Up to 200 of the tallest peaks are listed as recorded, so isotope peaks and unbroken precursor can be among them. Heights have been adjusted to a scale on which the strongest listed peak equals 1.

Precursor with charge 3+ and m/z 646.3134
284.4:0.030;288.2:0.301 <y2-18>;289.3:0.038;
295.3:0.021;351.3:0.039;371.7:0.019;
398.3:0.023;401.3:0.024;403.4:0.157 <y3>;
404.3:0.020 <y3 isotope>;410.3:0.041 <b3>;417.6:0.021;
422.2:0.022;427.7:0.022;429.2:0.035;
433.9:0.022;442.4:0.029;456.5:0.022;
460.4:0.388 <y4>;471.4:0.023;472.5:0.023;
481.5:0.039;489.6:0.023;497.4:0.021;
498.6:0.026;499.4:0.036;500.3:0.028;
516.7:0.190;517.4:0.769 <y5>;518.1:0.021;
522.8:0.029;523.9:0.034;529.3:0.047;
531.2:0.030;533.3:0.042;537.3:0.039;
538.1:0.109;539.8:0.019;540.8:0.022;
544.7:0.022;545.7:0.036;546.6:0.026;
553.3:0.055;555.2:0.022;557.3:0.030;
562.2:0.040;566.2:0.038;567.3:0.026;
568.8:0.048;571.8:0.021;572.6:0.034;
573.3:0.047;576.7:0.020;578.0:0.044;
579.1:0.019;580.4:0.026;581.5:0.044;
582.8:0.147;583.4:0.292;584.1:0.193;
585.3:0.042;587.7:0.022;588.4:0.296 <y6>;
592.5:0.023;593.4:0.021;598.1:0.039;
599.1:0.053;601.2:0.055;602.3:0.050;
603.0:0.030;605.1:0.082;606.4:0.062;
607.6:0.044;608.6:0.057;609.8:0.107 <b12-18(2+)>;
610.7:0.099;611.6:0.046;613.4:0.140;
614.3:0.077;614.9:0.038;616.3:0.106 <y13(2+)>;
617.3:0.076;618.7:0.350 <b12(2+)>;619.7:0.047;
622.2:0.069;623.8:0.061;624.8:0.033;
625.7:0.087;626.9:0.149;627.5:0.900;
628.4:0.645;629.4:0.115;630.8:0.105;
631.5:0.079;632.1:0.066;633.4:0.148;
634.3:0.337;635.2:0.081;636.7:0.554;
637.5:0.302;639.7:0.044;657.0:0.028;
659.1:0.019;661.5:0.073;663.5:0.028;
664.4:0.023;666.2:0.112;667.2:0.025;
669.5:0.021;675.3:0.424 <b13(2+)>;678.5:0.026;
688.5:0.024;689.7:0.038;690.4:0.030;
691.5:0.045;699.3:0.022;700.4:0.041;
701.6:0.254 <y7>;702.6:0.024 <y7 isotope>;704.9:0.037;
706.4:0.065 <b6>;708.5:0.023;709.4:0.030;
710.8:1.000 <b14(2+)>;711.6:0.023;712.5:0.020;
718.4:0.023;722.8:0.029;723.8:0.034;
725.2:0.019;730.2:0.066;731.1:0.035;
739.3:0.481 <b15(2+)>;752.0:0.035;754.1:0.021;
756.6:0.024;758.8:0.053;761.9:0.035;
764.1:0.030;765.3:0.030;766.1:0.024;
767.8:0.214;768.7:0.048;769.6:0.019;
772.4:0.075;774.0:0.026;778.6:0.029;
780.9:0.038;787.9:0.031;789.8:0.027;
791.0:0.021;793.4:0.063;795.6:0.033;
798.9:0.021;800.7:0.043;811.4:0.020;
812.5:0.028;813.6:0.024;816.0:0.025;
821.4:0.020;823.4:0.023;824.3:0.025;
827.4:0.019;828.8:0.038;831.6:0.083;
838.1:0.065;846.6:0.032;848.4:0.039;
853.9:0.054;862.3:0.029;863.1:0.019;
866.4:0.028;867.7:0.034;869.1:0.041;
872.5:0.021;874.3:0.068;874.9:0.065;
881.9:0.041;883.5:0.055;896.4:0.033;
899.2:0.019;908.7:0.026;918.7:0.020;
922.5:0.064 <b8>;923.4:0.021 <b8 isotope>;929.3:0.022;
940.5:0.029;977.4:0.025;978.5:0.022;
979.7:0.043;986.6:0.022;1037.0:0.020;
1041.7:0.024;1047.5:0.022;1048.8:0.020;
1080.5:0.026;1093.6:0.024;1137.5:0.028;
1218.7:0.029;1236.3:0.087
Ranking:
1) VYM[Oxidation]QPASEGTGVIAGGPMR [99%]
Formula: C82H133N23O27S2
Mass error: +0.1 ppm
Intensity explained: 32%
Bond coverage: 8 of 18
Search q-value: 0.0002

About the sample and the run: The peptides come from proteins digested with trypsin. Fragment m/z values are accurate only to about 0.5.